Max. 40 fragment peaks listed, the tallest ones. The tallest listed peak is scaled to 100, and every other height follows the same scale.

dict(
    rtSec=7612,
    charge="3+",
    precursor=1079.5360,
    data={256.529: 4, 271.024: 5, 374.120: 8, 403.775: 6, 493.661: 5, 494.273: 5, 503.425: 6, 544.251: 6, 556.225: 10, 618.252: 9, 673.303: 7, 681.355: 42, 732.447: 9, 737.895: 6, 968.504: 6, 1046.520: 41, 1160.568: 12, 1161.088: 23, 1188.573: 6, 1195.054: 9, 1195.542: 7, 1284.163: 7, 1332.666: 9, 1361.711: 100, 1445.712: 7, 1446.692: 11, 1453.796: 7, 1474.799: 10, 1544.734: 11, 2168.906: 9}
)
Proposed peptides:
1) VSIDEEMLEVGDC(cam)VSVIPDDSSKPLYLAR, 90%
Molecular formula: C139H226N34O50S2
Calculated monoisotopic mass: 3235.5628 Da
Share of listed intensity explained: 60%
Backbone bonds with an ion: 7 of 28
Residues whose order the peaks leave open: V1-E5, M7-L8, E9-V10, G11-V16, P18-K23, P24-R29
Labelled peaks: [(732.447, "y6"), (1361.711, "y12"), (681.355, "y12 2+"), (1474.799, "y13"), (737.895, "y13 2+"), (1046.520, "y19 2+"), (1160.568, "y21 2+"), (544.251, "b5"), (673.303, "b6"), (374.120, "internal DEE")]

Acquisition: Source species: Mus musculus. Conditions of this sample: strain: MC38; tumor type: colorectal cancer; extract: membrane-enriched fraction. The enzyme used for digestion was trypsin. MS2 spectra: HCD, acquired on Q Exactive.